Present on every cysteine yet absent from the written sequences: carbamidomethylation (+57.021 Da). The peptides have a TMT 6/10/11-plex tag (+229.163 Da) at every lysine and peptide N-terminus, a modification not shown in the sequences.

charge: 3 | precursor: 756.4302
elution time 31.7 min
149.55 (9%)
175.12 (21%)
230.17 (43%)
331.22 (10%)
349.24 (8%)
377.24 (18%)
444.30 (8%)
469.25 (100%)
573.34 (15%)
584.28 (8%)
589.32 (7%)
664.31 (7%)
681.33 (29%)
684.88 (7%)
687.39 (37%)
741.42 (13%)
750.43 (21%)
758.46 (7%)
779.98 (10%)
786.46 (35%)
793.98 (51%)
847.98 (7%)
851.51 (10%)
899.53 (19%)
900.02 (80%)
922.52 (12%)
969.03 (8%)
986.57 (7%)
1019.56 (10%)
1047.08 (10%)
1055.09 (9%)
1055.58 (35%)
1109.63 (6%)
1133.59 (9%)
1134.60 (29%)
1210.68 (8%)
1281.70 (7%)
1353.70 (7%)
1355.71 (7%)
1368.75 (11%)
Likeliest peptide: TLENVLSATAKPN(+0.98)FFR
Est. probability: 99%
Modifications: deamidation on N13
Monoisotopic mass: 2266.2727 Da
Precursor error: -1.7 ppm
Intensity explained: 75%
Backbone bonds with an ion: 13 of 15
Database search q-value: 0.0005
From protein: Serine-type endopeptidase-like protein (CTHT_0039850, G0S8P3)
Taxon: Chaetomium thermophilum
Order not fixed by the main ion series: A10-K11
Interpreted peaks:
175.12  y1
469.25  y3
584.28  y4
681.33  y5
1109.63  y7
1210.68  y8
1368.75  y10
684.88  y10^2+
741.42  y11^2+
847.98  y13^2+
969.03  y15^2+
331.22  b1
444.30  b2
573.34  b3
687.39  b4
786.46  b5
899.53  b6
986.57  b7
793.98  b11^2+
900.02  b13^2+
1047.08  b15^2+
664.31  y5-NH3
758.46  a5
750.43  p-H2O^3+
230.17  tag ion

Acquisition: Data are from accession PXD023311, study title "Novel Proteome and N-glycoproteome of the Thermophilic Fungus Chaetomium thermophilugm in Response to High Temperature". The sample was sourced from Thermochaetoides thermophila. Sample conditions: strain: CGMCC 3.17990; material: mycelium; medium: CCM medium; time: 3 days growth; temperature: 30, 50 and 55 °C mixed in one TMT set; fraction: 5. Proteolysis was carried out with trypsin. MS instrument: Q Exactive Plus | fragmentation: HCD.